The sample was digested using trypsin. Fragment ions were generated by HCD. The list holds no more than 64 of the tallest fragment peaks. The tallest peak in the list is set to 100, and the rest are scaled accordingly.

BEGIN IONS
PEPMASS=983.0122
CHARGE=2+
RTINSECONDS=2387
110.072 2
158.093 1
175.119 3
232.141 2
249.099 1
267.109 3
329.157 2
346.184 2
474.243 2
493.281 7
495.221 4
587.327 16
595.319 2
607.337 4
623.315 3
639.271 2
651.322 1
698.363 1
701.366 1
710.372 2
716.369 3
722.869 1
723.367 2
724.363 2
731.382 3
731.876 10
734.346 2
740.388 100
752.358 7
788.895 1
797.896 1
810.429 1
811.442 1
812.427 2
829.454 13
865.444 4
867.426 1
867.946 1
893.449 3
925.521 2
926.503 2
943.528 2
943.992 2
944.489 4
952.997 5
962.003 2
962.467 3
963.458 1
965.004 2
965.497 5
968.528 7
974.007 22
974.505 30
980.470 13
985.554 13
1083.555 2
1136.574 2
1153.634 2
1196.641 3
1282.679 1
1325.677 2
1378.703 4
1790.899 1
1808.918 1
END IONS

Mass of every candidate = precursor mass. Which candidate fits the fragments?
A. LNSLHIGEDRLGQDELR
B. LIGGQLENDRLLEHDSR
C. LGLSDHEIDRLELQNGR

Best fit: C
Ion matches (b and y): 2 for A, 2 for B and 20 for C.

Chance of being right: 99%
Fragment matches:
| m/z | ion |
|---|---|
| 110.072 | immonium H |
| 158.093 | y1-NH3 |
| 175.119 | y1 |
| 232.141 | y2 |
| 249.099 | internal HE-H2O |
| 267.109 | internal HE |
| 329.157 | y3-NH3 |
| 346.184 | y3 |
| 474.243 | y4 |
| 493.281 | y8^2 |
| 495.221 | internal DHEI |
| 587.327 | y5 |
| 595.319 | a6 |
| 607.337 | y10^2 |
| 623.315 | b6 |
| 698.363 | y6-H2O |
| 716.369 | y6 |
| 724.363 | a7 |
| 731.382 | y12-H2O^2 |
| 731.876 | y12-NH3^2 |
| 734.346 | b7-H2O |
| 740.388 | y12^2 |
| 752.358 | b7 |
| 788.895 | y13-H2O^2 |
| 797.896 | y13^2 |
| 810.429 | b14^2 |
| 811.442 | y7-H2O |
| 812.427 | y7-NH3 |
| 829.454 | y7 |
| 865.444 | b8 |
| 962.467 | b9-H2O |
| 968.528 | y8-NH3 |
| 974.007 | parent-H2O^2 |
| 974.505 | parent-NH3^2 |
| 980.470 | b9 |
| 985.554 | y8 |
| 1083.555 | y9-NH3 |
| 1136.574 | b10 |
| 1196.641 | y10-NH3 |
| 1325.677 | y11-NH3 |
| 1378.703 | b12 |
| 1790.899 | b16 |